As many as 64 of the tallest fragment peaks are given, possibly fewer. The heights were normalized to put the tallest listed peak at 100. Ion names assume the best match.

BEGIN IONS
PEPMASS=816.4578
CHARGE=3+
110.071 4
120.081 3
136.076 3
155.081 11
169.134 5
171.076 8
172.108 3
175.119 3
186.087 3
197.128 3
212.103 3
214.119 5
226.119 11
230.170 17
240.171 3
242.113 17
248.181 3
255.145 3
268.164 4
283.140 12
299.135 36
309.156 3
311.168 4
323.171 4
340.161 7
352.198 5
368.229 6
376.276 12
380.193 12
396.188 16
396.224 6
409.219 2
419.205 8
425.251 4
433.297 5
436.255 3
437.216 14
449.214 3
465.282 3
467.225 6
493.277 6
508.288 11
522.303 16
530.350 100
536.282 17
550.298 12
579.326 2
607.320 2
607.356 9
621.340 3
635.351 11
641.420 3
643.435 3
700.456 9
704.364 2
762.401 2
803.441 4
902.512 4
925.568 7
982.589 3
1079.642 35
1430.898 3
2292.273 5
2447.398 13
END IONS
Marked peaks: 376.276 y1 +K(tmt), 433.297 y2 +G, 530.350 y3 +P, 643.435 y4 +I, 700.456 y5 +G, 925.568 y8 +PGA, 982.589 y9 +G, 1079.642 y10 +P, 171.076 b2 +(ac)-AG, 242.113 b3 +A, 299.135 b4 +G, 396.188 b5 +P, 467.225 b6 +A, 449.214 b6-H2O, 214.119 a3, 155.081 int GP, 169.134 int PV-CO, 186.087 int GAG, 197.128 int PV, 212.103 int GGP, 226.119 int AGP, 268.164 int PGL, 283.140 int GAGP, 309.156 int PGPG, 323.171 int GPAP, 340.161 int PGAGG, 380.193 int PGPGA, 396.224 int PGAGI, 436.255 int PAPGL, 437.216 int PGAGGP, 493.277 int PGLPGA, 230.170 intact tag
Sequence: (ac)-AGAGPAPGLPGAGGPVVPGPGAGIPGK(tmt) (secure)
PTMs: acetylation on the N-terminus and a TMT 6/10/11-plex tag on K27
Elemental formula: C108[13C]4H180N29[15N]O31
Theoretical neutral mass: 2446.3535 Da
Error: -0.8 ppm
Explained intensity: 69%
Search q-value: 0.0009
Neutral mass: 2446.352 Da

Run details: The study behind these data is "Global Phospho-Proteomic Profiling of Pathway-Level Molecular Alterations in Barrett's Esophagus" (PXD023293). Organism(s): Homo sapiens. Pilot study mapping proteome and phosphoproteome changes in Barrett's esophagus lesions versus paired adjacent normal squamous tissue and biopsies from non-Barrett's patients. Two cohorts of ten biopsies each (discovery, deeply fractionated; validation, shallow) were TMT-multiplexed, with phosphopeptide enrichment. The sample: material: esophageal biopsy; multiplexed: Barrett's esophagus, paired adjacent normal and non-Barrett's control biopsies. The peptides come from proteins digested with trypsin. Measured on Q Exactive HF-X. Fragments with a clear isotope pattern were recalculated as singly charged ions.